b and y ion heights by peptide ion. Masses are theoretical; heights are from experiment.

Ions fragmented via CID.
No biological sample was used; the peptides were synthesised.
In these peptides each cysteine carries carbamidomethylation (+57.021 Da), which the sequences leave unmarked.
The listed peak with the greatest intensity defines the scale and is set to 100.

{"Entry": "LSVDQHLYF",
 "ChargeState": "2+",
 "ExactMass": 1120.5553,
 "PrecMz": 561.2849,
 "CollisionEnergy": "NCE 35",
 "mz_array": [166.086, 201.123, 300.192, 329.150, 340.672, 397.214, 411.693, 415.219, 442.234, 461.227, 478.745, 504.743, 543.277, 579.293, 680.336, 707.351, 793.420, 822.378, 921.446, 956.484, 1008.479],
 "intensity_array": [19, 11, 2, 20, 2, 9, 3, 10, 9, 28, 100, 8, 93, 12, 7, 9, 22, 24, 31, 50, 10],
 "ann": ["y1", "b2", "b3", "y2", "b6^2", "b7^2", "y6^2", "b4", "y3", "y7^2", "b8^2", "y8^2", "b5", "y4", "b6", "y5", "b7", "y6", "y7", "b8", "y8"]}

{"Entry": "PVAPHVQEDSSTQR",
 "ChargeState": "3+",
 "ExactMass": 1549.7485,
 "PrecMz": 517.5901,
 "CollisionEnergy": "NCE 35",
 "mz_array": [197.128, 251.642, 268.166, 301.176, 303.178, 365.218, 404.225, 429.727, 475.712, 487.241, 491.257, 502.277, 574.273, 578.289, 593.776, 601.346, 642.302, 677.821, 693.316, 727.355, 822.359, 950.417, 1049.486],
 "intensity_array": [8, 6, 4, 5, 1, 13, 3, 6, 4, 11, 7, 18, 1, 12, 34, 6, 26, 100, 9, 32, 17, 10, 2],
 "ann": ["b2", "b5^2", "b3", "b6^2", "y2", "b4", "y3", "b8^2", "y8^2", "b9^2", "y4", "b5", "b11^2", "y5", "y10^2", "b6", "y11^2", "y12^2", "y6", "y13^2", "y7", "y8", "y9"]}

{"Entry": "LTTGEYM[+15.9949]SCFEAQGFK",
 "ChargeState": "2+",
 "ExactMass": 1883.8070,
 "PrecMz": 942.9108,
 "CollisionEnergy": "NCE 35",
 "mz_array": [294.181, 351.203, 479.261, 502.251, 550.298, 610.757, 665.314, 679.341, 692.289, 756.810, 785.321, 812.349, 826.409, 835.845, 886.369, 899.382, 986.440, 1059.412, 1073.472, 1206.481, 1220.507, 1335.523, 1383.571, 1406.560, 1512.613, 1534.619, 1569.635, 1591.640, 1670.682, 1738.709],
 "intensity_array": [1, 16, 11, 6, 25, 2, 7, 22, 9, 4, 11, 13, 61, 100, 24, 7, 28, 5, 85, 6, 56, 13, 59, 8, 6, 17, 11, 3, 4, 10],
 "ann": ["y2", "y3", "y4", "b5", "y5", "y10^2", "b6", "y6", "y11^2", "y12^2", "y13^2", "b7", "y7", "y14^2", "y15^2", "b8", "y8", "b9", "y9", "b10", "y10", "b11", "y11", "b12", "y12", "b13", "y13", "b14", "y14", "b15"]}

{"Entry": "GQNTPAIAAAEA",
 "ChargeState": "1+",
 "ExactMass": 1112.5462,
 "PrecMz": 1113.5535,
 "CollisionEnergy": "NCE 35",
 "mz_array": [545.293, 682.352, 713.383, 753.389, 814.430, 824.426, 895.463, 928.473, 1024.506],
 "intensity_array": [2, 21, 37, 20, 6, 26, 53, 7, 100],
 "ann": ["y6", "b7", "y8", "b8", "y9", "b9", "b10", "y10", "b11"]}

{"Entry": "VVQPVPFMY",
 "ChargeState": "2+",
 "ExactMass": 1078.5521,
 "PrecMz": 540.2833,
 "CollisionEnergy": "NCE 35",
 "mz_array": [182.081, 199.144, 313.122, 327.203, 523.324, 557.243, 620.377, 753.364, 767.445, 881.423, 898.486],
 "intensity_array": [14, 1, 5, 12, 99, 100, 2, 14, 8, 2, 37],
 "ann": ["y1", "b2", "y2", "b3", "b5", "y4", "b6", "y6", "b7", "y7", "b8"]}

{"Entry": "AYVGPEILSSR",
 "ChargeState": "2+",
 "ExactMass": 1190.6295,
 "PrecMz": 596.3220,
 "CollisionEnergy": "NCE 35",
 "mz_array": [175.119, 235.108, 262.151, 334.176, 349.183, 391.198, 401.227, 429.738, 462.267, 479.272, 488.250, 560.803, 575.351, 617.293, 704.394, 730.377, 801.446, 843.461, 858.468, 930.493, 957.536, 1017.525],
 "intensity_array": [2, 27, 5, 16, 14, 12, 17, 5, 15, 100, 1, 9, 6, 2, 2, 9, 40, 6, 85, 4, 20, 3],
 "ann": ["y1", "b2", "y2", "b3", "y3", "b4", "y7^2", "y8^2", "y4", "y9^2", "b5", "y10^2", "y5", "b6", "y6", "b7", "y7", "b8", "y8", "b9", "y9", "b10"]}

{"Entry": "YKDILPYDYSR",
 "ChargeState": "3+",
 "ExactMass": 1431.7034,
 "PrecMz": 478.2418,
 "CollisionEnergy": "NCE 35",
 "mz_array": [262.151, 317.184, 352.156, 365.710, 400.682, 425.214, 447.242, 457.224, 504.755, 520.277, 540.241, 633.361, 635.327, 703.305, 730.413, 800.357],
 "intensity_array": [2, 10, 5, 6, 100, 6, 9, 3, 7, 6, 13, 35, 3, 7, 1, 15],
 "ann": ["y2", "b5^2", "y5^2", "b6^2", "y6^2", "y3", "b7^2", "y7^2", "b8^2", "b4", "y4", "b5", "y10^2", "y5", "b6", "y6"]}

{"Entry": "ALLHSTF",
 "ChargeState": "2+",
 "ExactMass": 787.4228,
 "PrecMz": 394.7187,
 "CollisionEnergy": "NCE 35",
 "mz_array": [166.086, 185.128, 267.134, 298.213, 312.179, 354.166, 359.200, 435.271, 491.225, 522.303, 604.309, 623.351, 717.393],
 "intensity_array": [63, 28, 3, 7, 6, 4, 6, 8, 8, 3, 100, 71, 3],
 "ann": ["y1", "b2", "y2", "b3", "b6^2", "y3", "y6^2", "b4", "y4", "b5", "y5", "b6", "y6"]}

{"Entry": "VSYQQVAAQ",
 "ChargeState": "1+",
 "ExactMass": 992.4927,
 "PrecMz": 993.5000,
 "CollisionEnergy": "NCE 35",
 "mz_array": [478.230, 516.278, 606.288, 644.336, 705.357, 776.394, 807.400, 847.431],
 "intensity_array": [2, 3, 13, 5, 38, 37, 5, 100],
 "ann": ["b4", "y5", "b5", "y6", "b6", "b7", "y7", "b8"]}

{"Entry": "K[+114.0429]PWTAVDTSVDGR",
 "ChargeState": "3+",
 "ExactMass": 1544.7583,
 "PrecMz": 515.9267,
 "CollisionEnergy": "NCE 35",
 "mz_array": [170.603, 175.119, 223.622, 232.140, 267.138, 314.166, 317.661, 340.198, 347.167, 349.685, 375.175, 399.219, 424.709, 446.236, 456.732, 460.228, 507.256, 526.277, 533.268, 550.772, 600.306, 603.791, 627.325, 634.315, 652.318, 657.820, 686.331, 698.362, 749.342, 797.430, 848.411, 912.457, 1013.505],
 "intensity_array": [2, 3, 2, 30, 3, 3, 19, 13, 65, 13, 17, 61, 17, 100, 44, 3, 71, 5, 77, 91, 50, 6, 9, 37, 13, 16, 3, 71, 43, 44, 4, 9, 2],
 "ann": ["b2^2", "y1", "y4^2", "y2", "y5^2", "b4^2", "y6^2", "b2", "y3", "b5^2", "y7^2", "b6^2", "y8^2", "y4", "b7^2", "y9^2", "b8^2", "b3", "y5", "b9^2", "b10^2", "y11^2", "b4", "y6", "y12^2", "b11^2", "b12^2", "b5", "y7", "b6", "y8", "b7", "b8"]}